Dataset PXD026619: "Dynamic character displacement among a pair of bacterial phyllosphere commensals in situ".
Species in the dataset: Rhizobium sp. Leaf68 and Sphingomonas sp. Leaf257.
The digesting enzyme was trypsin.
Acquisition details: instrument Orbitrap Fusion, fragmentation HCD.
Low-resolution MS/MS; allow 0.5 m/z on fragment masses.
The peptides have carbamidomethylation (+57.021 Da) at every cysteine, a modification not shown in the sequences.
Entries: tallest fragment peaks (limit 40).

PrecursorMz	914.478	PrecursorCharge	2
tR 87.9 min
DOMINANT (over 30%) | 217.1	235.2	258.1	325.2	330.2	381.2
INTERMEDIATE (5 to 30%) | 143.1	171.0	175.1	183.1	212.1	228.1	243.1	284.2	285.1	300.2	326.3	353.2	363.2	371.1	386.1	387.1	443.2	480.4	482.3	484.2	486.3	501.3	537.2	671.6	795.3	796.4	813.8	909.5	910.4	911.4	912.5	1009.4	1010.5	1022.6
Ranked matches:
- SELLSEFLTQEAVPHK, 99%
Modifications: none
Formula: C82H130N20O27
Theoretical neutral mass: 1826.9414 Da
Matched intensity: 32%
Bond coverage: 8 of 15
Stretches of unproven order: S1-E2, S5-F7, T9-A12, H15-K16
Matched peaks: 217.1 -> b2 | 284.2 -> y2 | 330.2 -> b3 | 363.2 -> y3-H2O | 381.2 -> y3 | 443.2 -> b4 | 480.4 -> y4 | 909.5 -> y8 | 1022.6 -> y9